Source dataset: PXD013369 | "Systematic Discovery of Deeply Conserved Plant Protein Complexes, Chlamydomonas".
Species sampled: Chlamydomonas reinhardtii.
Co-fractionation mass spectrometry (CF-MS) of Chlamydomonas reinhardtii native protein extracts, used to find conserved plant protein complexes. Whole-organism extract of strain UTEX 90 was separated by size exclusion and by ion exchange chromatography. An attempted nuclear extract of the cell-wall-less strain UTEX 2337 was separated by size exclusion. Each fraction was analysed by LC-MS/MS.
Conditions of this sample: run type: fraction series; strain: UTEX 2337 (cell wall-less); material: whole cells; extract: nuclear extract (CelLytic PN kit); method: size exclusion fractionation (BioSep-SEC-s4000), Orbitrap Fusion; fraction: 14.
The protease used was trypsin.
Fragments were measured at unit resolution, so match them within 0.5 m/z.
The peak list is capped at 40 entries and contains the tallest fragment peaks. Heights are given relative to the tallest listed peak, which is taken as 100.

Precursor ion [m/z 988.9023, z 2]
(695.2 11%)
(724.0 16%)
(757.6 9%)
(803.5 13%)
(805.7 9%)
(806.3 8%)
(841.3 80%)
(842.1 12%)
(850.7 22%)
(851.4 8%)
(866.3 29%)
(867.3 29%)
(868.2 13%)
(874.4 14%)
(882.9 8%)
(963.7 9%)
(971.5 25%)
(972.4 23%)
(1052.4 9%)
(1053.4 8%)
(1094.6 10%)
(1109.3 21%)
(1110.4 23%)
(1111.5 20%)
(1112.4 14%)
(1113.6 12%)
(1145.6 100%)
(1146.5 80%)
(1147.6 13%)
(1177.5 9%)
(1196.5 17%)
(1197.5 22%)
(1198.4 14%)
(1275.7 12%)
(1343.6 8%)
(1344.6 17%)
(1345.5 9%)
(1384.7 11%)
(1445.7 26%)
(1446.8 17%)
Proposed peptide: LTQC(cam)MFSGWGNSDC(cam)DAK (confidence 90%)
Modifications: carbamidomethylation on C4 and carbamidomethylation on C14; Monoisotopic mass: 1975.7863 Da; Precursor mass error: +1.9 ppm; Explained intensity: 13%; Bonds covered: 6 of 16; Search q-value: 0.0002; Order not shown by the fragments: L1-M5, G10-N11, S12-K17
Fragment ions: 695.2 -> y6 | 851.4 -> b7-NH3 | 866.3 -> y8 | 1052.4 -> y9 | 1109.3 -> y10 | 1196.5 -> y11 | 1343.6 -> y12